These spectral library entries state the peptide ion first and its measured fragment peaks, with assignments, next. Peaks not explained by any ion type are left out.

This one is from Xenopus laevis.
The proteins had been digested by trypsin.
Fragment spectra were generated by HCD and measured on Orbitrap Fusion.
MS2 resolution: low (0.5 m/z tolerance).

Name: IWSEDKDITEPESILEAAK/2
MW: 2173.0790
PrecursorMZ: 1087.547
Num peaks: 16
129.1 65 y1-H2O
147.2 31 y1
159.1 58 immonium W
218.2 34 y2
369.1 32 b3-H2O
418.2 56 y4
516.2 34 b4
531.5 52 y5
631.1 36 b5
938.1 48 y17++
957.6 100 y9
987.4 41 b8
1078.8 53 precursor-H2O++
1187.6 95 y11
1217.4 72 b10
1415.7 51 y13
Certainty: confident

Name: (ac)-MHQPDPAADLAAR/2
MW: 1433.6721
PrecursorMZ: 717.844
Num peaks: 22
175.1 28 y1
229.0 8 y2-NH3
311.1 46 b2
411.2 11 a3
430.2 20 y4
439.2 44 b3
440.2 12 b3 isotope
553.9 18 y11-H2O++
616.3 5 y6
687.3 5 y7
709.8 15 precursor-NH3++
784.4 75 y8
785.4 37 y8 isotope
899.5 5 y9
996.4 100 y10
997.4 55 y10 isotope
1005.5 3 b9
1107.4 10 y11-NH3
1108.4 7 y11-NH3 isotope
1118.6 3 b10
1124.6 11 y11
1125.5 5 y11 isotope
Certainty: confident

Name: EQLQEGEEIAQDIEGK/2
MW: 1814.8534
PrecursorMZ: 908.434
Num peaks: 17
129.0 99 y1-H2O
147.0 31 y1
240.1 88 b2-H2O
258.1 100 b2
315.2 29 y3-H2O
333.1 31 y3
353.1 62 b3-H2O
561.3 51 y5
689.2 78 y6
690.3 35 y6 isotope
760.3 68 y7
1002.3 48 y9
1003.5 36 y9 isotope
1188.6 50 y11
1317.5 36 y12
1428.6 32 y13-NH3
1445.7 42 y13
Certainty: confident

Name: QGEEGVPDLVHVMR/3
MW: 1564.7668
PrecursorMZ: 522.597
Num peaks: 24
271.8 24 y4++
298.1 22 b3-NH3
306.1 7 y2
315.2 7 b3
377.8 11 y6++
405.2 16 y3
435.2 5 y7++
444.0 6 b4
483.8 100 y8++
516.8 11 precursor-H2O+++
542.2 39 y4
543.2 15 y4 isotope
582.2 11 b6-H2O
600.2 5 b6
617.3 7 y11-H2O++
641.3 17 y5
642.2 8 y5 isotope
754.4 17 y6
755.4 9 y6 isotope
869.4 12 y7
907.3 4 b9-H2O
966.4 30 y8
967.4 16 y8 isotope
1006.5 2 b10-H2O
Certainty: confident